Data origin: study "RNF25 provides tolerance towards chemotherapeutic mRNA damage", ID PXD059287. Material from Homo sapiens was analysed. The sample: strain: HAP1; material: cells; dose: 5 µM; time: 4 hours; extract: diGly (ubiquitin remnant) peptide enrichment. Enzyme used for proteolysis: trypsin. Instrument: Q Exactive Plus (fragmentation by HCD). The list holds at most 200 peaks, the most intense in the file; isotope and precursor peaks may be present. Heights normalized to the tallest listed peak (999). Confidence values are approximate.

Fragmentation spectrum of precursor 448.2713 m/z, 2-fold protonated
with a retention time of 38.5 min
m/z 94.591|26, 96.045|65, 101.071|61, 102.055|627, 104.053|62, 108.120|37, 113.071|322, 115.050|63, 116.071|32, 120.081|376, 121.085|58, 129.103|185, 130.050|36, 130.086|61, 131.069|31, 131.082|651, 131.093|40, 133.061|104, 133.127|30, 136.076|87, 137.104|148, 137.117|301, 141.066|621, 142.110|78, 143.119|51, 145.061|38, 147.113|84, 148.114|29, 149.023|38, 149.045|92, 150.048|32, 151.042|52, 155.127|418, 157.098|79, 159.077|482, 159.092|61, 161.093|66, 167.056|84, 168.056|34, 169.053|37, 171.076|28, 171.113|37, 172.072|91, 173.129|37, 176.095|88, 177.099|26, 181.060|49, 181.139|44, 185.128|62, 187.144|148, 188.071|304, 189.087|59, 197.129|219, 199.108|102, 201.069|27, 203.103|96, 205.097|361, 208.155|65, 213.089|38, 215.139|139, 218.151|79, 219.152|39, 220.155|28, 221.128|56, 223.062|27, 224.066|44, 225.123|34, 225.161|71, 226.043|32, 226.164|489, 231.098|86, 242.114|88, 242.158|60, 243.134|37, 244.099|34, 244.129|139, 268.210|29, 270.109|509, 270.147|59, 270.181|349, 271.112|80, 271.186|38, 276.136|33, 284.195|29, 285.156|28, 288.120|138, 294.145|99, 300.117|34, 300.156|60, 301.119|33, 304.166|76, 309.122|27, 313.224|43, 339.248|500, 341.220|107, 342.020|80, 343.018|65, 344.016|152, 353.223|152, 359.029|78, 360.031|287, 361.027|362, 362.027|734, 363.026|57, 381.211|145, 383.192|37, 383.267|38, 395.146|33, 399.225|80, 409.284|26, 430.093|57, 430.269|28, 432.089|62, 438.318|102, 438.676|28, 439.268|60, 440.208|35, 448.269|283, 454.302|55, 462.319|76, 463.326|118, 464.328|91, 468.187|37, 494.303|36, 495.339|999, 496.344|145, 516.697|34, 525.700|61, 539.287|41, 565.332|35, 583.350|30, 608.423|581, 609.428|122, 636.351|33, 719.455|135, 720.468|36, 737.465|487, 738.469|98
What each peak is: 155.127 [y1 +K[+8.0142]] | 226.164 [y2 +A] | 339.248 [y3 +L] | 438.318 [y4 +V] | 495.339 [y5 +G] | 608.423 [y6 +I] | 737.465 [y7 +E] | 159.077 [b2 +GT] | 288.120 [b3 +E] | 137.117 [y1-H2O] | 208.155 [y2-H2O] | 719.455 [y7-H2O] | 141.066 [b2-H2O] | 270.109 [b3-H2O] | 383.192 [b4-H2O] | 539.287 [b6-H2O] | 131.082 [a2] | 439.268 [precursor-H2O++] | 448.269 [precursor++] | 270.181 [internal-IGV] | 284.195 [internal-VLA] | 300.156 [internal-EIG] | 341.220 [internal-GVLA] | 383.267 [internal-IGVL] | 399.225 [internal-EIGV] | 102.055 [Imm-E] | 271.112 [b3-H2O iso1] | 271.186 [internal-IGV iso1] | 496.344 [y5 iso1] | 609.428 [y6 iso1] | 738.469 [y7 iso1]
Matches: {"GTEIGVLAK[+8.0142]": "99%"}
Modifications: a heavy SILAC label on K9
Monoisotopic mass: 894.5266 Da
Mass error: +1.6 ppm
Cleavages seen: 7 of 8
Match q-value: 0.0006
Precursor neutral mass: 894.528 Da
Stretches of unproven order: G1-T2